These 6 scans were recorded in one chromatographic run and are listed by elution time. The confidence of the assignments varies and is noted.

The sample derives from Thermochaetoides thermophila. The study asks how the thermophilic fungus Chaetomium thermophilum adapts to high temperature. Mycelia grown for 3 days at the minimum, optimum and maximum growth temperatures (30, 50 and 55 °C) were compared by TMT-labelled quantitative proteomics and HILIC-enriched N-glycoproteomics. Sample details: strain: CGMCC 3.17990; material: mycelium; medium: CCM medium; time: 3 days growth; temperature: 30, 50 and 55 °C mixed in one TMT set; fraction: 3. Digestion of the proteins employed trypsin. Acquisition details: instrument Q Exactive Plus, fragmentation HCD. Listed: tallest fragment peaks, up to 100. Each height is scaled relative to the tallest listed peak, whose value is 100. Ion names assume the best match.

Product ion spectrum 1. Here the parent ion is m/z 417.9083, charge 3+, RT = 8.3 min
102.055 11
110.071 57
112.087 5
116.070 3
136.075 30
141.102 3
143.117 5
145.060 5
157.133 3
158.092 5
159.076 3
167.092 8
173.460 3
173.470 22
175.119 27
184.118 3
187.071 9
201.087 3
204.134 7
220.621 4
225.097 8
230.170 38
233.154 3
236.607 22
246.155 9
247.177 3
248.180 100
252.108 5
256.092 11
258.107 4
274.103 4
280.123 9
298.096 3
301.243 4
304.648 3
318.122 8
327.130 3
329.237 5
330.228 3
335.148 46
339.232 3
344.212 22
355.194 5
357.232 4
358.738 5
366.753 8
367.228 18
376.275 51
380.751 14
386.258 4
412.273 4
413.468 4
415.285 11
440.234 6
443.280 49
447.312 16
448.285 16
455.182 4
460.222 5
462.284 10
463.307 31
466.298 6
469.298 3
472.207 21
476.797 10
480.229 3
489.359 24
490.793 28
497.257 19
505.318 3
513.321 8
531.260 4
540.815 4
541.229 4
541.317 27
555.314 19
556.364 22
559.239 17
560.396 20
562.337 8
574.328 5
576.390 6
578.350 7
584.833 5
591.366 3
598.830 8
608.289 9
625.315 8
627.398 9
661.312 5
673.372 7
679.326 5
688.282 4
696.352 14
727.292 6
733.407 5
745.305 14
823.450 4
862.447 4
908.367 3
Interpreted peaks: 175.119 = y(1) +R, 246.155 = y(2) +A, 440.234 = y(3) +H[Carbamidomethyl], 220.621 = y(3)++, 497.257 = y(4) +G, 625.315 = y(5) +Q, 696.352 = y(6) +A, 344.212 = b(1) +[TMT6plex]-N, 443.280 = b(2) +V, 556.364 = b(3) +L, 627.398 = b(4) +A, 158.092 = y(1)-NH3, 480.229 = y(4)-NH3, 608.289 = y(5)-NH3, 304.648 = y(5)-NH3++, 679.326 = y(6)-NH3, 415.285 = a(2), 110.071 = immonium H, 112.087 = immonium R-NH3, 230.170 = tag ion
Top candidate: [TMT6plex]-NVLAQGH[Carbamidomethyl]AR (90%)
Calculated monoisotopic mass: 1250.7047 Da; Bonds covered: 8 of 8; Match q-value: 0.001

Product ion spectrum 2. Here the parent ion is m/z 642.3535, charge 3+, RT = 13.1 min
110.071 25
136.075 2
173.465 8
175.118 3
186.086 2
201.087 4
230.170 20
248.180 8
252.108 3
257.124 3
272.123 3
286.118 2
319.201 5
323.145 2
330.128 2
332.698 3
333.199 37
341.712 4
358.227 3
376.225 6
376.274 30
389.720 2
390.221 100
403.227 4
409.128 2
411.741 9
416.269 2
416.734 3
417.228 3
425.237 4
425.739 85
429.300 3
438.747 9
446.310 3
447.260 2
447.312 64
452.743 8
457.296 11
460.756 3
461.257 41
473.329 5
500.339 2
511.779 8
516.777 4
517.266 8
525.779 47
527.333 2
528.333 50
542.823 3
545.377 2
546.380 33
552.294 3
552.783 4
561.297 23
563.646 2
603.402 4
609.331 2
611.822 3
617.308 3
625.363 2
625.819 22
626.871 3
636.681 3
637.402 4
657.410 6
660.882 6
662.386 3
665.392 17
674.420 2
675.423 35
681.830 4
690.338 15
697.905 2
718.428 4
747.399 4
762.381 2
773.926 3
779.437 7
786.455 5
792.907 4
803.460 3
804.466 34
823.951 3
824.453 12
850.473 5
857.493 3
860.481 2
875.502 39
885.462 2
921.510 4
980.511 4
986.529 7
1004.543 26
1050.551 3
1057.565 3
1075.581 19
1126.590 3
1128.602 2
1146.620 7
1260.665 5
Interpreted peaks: 376.274 = y(1) +K[TMT6plex], 447.312 = y(2) +A, 546.380 = y(3) +V, 675.423 = y(4) +Q[Deamidated], 804.466 = y(5) +E, 875.502 = y(6) +A, 1004.543 = y(7) +E, 1075.581 = y(8) +A, 1146.620 = y(9) +A, 1260.665 = y(10) +N, 358.227 = b(2) +[TMT6plex]-GA, 457.296 = b(3) +V, 528.333 = b(4) +A, 665.392 = b(5) +H, 333.199 = b(5)++, 779.437 = b(6) +N, 390.221 = b(6)++, 850.473 = b(7) +A, 425.739 = b(7)++, 921.510 = b(8) +A, 461.257 = b(8)++, 1050.551 = b(9) +E, 525.779 = b(9)++, 561.297 = b(10)++ +A, 625.819 = b(11)++ +E, 690.338 = b(12)++ +Q[Deamidated], 657.410 = y(4)-H2O, 786.455 = y(5)-H2O, 857.493 = y(6)-H2O, 986.529 = y(7)-H2O, 1057.565 = y(8)-H2O, 1128.602 = y(9)-H2O, 416.734 = b(7)-H2O++, 417.228 = b(7)-NH3++, 452.743 = b(8)-NH3++, 516.777 = b(9)-H2O++, 517.266 = b(9)-NH3++, 552.294 = b(10)-H2O++, 552.783 = b(10)-NH3++, 617.308 = b(11)-NH3++, 681.830 = b(12)-NH3++, 429.300 = a(3), 500.339 = a(4), 636.681 = p-NH3+++, 186.086 = int NA, 201.087 = int AE, 252.108 = int HN, 257.124 = int NAA, 272.123 = int AAE, 323.145 = int AHN, 330.128 = int EAE, 110.071 = immonium H, 230.170 = tag ion
Top candidate: [TMT6plex]-GAVAHNAAEAEQ[Deamidated]VAK[TMT6plex] (99%)
Calculated monoisotopic mass: 1924.0420 Da; Bonds covered: 13 of 14; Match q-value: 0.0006

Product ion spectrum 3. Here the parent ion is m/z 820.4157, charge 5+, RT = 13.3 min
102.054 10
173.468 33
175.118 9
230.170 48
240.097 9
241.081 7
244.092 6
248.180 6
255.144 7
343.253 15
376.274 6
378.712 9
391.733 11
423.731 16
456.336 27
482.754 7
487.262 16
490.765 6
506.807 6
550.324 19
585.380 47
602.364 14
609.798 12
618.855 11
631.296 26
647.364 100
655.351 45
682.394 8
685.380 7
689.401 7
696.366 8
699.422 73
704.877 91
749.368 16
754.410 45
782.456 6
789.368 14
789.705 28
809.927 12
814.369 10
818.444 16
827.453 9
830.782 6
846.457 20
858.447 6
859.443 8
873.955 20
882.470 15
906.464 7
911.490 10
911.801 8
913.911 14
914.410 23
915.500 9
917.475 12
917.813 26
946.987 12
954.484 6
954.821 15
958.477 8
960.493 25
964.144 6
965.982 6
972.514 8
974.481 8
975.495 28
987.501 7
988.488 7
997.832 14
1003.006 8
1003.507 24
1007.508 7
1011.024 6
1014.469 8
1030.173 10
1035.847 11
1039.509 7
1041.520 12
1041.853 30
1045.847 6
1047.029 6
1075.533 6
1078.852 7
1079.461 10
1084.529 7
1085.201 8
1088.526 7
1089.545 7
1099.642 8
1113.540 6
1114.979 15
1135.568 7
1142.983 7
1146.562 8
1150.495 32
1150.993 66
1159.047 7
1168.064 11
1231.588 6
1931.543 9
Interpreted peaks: 175.118 = y(1) +R, 487.262 = y(5), 655.351 = y(7) +PA, 506.807 = y(8)++ +K[TMT6plex], 1099.642 = y(9) +S, 550.324 = y(9)++, 618.855 = y(10)++ +H, 647.364 = y(11)++ +G, 704.877 = y(12)++ +N[Deamidated], 754.410 = y(13)++ +V, 818.444 = y(14)++ +Q, 882.470 = y(15)++ +Q, 946.987 = y(16)++ +E, 1011.024 = y(17)++ +Q, 1075.533 = y(18)++ +E, 917.475 = y(21)+++ +ENK[TMT6plex], 960.493 = y(22)+++ +E, 1003.507 = y(23)+++ +E, 1041.520 = y(24)+++ +N, 1084.529 = y(25)+++ +E, 343.253 = b(1) +[TMT6plex]-L, 456.336 = b(2) +L, 585.380 = b(3) +E, 699.422 = b(4) +N, 846.457 = b(5) +M[Oxidation], 975.495 = b(6) +E, 1089.545 = b(7) +N, 974.481 = b(12)++, 1231.588 = b(16)++, 696.366 = y(12)-NH3++, 809.927 = y(14)-NH3++, 873.955 = y(15)-NH3++, 682.394 = b(4)-NH3, 782.456 = b(5)-CH4SO, 958.477 = b(6)-NH3, 965.982 = b(12)-NH3++, 1159.047 = b(15)-NH3++, 244.092 = int EN, 102.054 = immonium E, 230.170 = tag ion, 917.813 = y(21)+++ M+1, 1041.853 = y(24)+++ M+1
Top candidate: [TMT6plex]-LLENM[Oxidation]ENEEENK[TMT6plex]EQEQQVN[Deamidated]GHSK[TMT6plex]PAPAGSR isolated at M+1 (90%)
Calculated monoisotopic mass: 4096.0376 Da; Bonds covered: 23 of 29

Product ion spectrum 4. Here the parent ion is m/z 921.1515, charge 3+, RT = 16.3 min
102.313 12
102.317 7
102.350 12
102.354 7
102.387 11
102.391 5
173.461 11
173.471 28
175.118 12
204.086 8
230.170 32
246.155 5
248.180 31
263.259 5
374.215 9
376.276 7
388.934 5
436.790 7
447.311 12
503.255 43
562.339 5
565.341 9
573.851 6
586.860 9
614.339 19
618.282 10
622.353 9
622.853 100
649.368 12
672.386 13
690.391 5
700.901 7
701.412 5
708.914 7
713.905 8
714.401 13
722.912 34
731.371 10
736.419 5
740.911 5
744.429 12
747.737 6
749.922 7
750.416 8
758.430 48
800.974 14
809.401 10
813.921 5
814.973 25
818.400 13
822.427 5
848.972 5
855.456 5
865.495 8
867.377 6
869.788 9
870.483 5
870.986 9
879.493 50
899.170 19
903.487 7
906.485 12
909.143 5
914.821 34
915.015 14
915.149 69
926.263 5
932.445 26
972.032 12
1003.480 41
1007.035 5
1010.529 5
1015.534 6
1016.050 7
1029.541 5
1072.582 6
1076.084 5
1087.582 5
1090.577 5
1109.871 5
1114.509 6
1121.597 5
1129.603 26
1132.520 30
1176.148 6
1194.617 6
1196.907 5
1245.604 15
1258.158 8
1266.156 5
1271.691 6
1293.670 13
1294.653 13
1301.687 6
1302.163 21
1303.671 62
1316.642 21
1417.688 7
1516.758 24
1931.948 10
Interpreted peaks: 175.118 = y(1) +R, 246.155 = y(2) +A, 374.215 = y(3) +Q, 503.255 = y(4) +E, 618.282 = y(5) +D, 731.371 = y(6) +L, 818.400 = y(7) +S, 932.445 = y(8) +N, 1003.480 = y(9) +A, 1132.520 = y(10) +E, 1245.604 = y(11) +L, 1316.642 = y(12) +A, 1417.688 = y(13) +T, 1516.758 = y(14) +V, 436.790 = b(3)++ +[TMT6plex]-RK[TMT6plex]E, 565.341 = b(6)++ +AGE, 622.853 = b(7)++ +D, 672.386 = b(8)++ +V, 722.912 = b(9)++ +T, 758.430 = b(10)++ +A, 814.973 = b(11)++ +L, 879.493 = b(12)++ +E, 915.015 = b(13)++ +A, 972.032 = b(14)++ +N, 1129.603 = b(17)++ +SLD, 1258.158 = b(19)++ +EQ, 1293.670 = b(20)++ +A, 1114.509 = y(10)-H2O, 614.339 = b(7)-NH3++, 713.905 = b(9)-H2O++, 714.401 = b(9)-NH3++, 749.922 = b(10)-NH3++, 870.483 = b(12)-H2O++, 870.986 = b(12)-NH3++, 1007.035 = b(15)-NH3++, 914.821 = p-H2O+++, 915.149 = p-NH3+++, 230.170 = tag ion
Top candidate: [TMT6plex]-RK[TMT6plex]EAGEDVTALEANSLDEQAR isolated at M+1 (99%)
Calculated monoisotopic mass: 2759.4455 Da; Bonds covered: 16 of 20; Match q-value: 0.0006

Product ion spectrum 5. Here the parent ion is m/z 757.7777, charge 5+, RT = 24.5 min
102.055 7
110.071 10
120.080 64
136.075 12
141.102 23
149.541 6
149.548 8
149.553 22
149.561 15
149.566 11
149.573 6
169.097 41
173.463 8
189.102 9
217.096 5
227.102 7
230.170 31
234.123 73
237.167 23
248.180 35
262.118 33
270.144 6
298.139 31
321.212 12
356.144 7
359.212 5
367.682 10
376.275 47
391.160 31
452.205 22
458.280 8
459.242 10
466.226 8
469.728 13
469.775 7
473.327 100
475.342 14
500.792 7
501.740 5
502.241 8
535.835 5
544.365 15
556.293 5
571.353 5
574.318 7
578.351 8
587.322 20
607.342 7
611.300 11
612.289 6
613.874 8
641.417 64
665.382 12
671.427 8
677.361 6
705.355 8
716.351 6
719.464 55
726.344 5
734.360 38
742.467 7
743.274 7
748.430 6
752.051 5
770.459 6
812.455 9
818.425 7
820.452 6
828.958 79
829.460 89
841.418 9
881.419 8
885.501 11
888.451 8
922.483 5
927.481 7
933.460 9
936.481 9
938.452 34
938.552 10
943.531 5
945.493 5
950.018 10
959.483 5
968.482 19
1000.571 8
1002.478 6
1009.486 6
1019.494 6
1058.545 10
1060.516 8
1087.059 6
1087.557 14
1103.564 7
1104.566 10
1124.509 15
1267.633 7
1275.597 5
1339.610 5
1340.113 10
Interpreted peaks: 376.275 = y(1) +K[TMT6plex], 473.327 = y(2) +P, 237.167 = y(2)++, 544.365 = y(3) +A, 641.417 = y(4) +P, 321.212 = y(4)++, 770.459 = y(5) +E, 938.552 = y(7) +PA, 469.775 = y(7)++, 359.212 = b(1) +[TMT6plex]-E, 458.280 = b(2) +V, 587.322 = b(3) +E, 734.360 = b(4) +M[Oxidation], 881.419 = b(5) +F, 938.452 = b(6) +G, 1009.486 = b(7) +A, 1124.509 = b(8) +D, 968.482 = b(13)++, 1339.610 = b(19)++, 716.351 = b(4)-H2O, 1060.516 = b(8)-CH4SO, 959.483 = b(13)-H2O++, 298.139 = int EPA, 356.144 = int PEE, 391.160 = int FGAD, 466.226 = int PAPAE, 578.351 = int GYK[TMT6plex], 665.382 = int SGYK[TMT6plex], 743.274 = int PEEEEE, 102.055 = immonium E, 120.080 = immonium F, 136.075 = immonium Y, 230.170 = tag ion, 1340.113 = b(19)++ M+1
Top candidate: [TMT6plex]-EVEM[Oxidation]FGADFSGYK[TMT6plex]PEEEEEPAPAEPAPK[TMT6plex] isolated at M+1 (99%)
Calculated monoisotopic mass: 3782.8482 Da; Bonds covered: 16 of 27; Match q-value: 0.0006

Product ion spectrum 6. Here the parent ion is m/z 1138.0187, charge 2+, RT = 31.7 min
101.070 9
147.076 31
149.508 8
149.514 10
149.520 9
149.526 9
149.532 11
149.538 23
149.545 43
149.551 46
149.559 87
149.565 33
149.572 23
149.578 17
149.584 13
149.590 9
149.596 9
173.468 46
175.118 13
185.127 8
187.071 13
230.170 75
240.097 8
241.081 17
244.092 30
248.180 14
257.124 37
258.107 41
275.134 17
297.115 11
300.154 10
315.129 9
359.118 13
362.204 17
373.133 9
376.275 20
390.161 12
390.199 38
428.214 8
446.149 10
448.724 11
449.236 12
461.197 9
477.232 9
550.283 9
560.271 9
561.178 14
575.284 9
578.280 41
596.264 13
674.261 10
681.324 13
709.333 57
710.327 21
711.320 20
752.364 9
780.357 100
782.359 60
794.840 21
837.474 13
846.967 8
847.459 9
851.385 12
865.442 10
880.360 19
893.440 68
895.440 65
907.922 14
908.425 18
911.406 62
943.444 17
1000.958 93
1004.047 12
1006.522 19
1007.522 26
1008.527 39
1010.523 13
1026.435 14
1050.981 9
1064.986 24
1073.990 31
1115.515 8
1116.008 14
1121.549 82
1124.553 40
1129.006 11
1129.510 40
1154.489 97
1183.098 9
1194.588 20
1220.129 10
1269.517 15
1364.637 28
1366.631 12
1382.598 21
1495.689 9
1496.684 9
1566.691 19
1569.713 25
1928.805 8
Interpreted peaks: none made
Top candidate: no confident match